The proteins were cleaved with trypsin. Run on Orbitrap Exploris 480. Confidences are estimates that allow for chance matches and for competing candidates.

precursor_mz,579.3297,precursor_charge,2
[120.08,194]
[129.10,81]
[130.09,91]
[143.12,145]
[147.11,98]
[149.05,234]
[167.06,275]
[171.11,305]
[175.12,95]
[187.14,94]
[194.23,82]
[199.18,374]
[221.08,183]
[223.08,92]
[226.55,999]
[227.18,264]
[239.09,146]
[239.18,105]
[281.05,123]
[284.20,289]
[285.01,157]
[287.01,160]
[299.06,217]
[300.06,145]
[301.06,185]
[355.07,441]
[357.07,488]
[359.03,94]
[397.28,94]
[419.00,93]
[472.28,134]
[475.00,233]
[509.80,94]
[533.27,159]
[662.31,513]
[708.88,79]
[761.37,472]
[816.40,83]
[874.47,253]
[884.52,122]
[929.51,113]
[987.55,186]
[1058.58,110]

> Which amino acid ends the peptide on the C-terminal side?
Arginine [R].

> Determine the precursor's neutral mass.
In daltons, 1156.645, from (m/z − 1.00728) × 2.

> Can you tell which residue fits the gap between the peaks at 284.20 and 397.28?
It works out to 113.08, which fits leucine or isoleucine (L/I) (residue mass 113.08).

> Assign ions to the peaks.
a2+	143.12
b2+	171.11
y1+	175.12
b3+	284.20
b4+	397.28
y5+	533.27
y6+	662.31
y8+	874.47
y9+	987.55
y10+	1058.58

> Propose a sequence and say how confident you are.
VALLVETGEAR - 99%